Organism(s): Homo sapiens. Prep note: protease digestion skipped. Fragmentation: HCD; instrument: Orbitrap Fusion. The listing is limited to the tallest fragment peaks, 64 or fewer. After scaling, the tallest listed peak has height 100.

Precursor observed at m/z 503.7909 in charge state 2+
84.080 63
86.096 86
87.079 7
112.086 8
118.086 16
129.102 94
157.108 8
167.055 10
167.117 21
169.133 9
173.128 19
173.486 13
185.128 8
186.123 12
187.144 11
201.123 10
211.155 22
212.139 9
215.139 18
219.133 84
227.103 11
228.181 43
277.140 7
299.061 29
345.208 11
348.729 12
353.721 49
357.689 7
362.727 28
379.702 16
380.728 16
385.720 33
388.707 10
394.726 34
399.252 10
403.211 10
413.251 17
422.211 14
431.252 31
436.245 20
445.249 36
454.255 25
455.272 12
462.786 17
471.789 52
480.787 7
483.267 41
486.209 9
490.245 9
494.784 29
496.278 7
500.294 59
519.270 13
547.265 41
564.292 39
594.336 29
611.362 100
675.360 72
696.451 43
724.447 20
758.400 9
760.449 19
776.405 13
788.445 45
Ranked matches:
1. RVM[Oxidation]SGKLTV | near certain
Formula: C42H79N13O13S
Theoretical neutral mass: 1005.5641 Da
Precursor mass error: +3.1 ppm
Protein match: Kinesin-like protein KIF11 (KIF11, P52732)
Organism: Homo sapiens
Measured neutral mass: 1005.567 Da
Residues the ladder does not order: R1-M3
Peaks accounted for:
611.362: b6-CH4SO+
86.096: immonium L/I
219.133: y2+
675.360: b6+
84.080: immonium K-NH3
471.789: precursor-CH4SO++
788.445: b7+
228.181: a2+
547.265: b5+
483.267: b5-CH4SO+
445.249: b8++
394.726: b7++
385.720: b7-H2O++
494.784: precursor-H2O++
436.245: b8-H2O++
724.447: b7-CH4SO+
760.449: a7+
118.086: y1+
519.270: a5+
201.123: y2-H2O+
403.211: b3+
490.245: b4+
112.086: immonium R-NH3